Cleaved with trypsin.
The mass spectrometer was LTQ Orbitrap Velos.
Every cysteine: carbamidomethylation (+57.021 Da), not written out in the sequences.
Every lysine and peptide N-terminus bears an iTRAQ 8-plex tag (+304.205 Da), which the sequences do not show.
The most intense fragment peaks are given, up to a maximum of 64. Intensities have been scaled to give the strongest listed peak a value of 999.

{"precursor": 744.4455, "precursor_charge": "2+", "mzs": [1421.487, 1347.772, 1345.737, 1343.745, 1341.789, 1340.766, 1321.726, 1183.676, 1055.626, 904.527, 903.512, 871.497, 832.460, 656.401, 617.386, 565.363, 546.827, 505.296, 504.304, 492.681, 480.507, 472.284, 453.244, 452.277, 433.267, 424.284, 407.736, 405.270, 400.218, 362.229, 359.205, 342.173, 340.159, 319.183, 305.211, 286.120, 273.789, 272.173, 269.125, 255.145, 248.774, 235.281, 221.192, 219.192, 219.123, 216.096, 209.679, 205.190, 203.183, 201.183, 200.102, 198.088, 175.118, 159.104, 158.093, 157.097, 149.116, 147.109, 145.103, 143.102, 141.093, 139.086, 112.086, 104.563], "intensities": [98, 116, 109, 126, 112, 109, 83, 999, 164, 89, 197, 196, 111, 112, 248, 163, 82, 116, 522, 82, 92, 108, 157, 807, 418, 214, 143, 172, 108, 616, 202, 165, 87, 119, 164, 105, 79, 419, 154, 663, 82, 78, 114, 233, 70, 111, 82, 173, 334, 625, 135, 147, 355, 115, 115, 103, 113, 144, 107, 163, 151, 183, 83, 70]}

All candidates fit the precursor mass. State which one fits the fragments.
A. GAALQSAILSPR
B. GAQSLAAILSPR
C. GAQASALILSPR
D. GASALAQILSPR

GAALQSAILSPR (A). Matches among the b and y ions: 12 for A, 9 for B, 8 for C and 8 for D.

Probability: 99%
Peaks accounted for:
mz,ion
255.145,y2-NH3
362.229,b1
504.304,b3
272.173,y2
433.267,b2
175.118,y1
617.386,b4
359.205,y3
903.512,b7
871.497,y8
405.270,a2
342.173,y3-NH3
305.211,tag ion
1055.626,y10
158.093,y1-NH3
656.401,y6
832.460,b6
472.284,y4
400.218,int. ALQS
112.086,R-NH3 immonium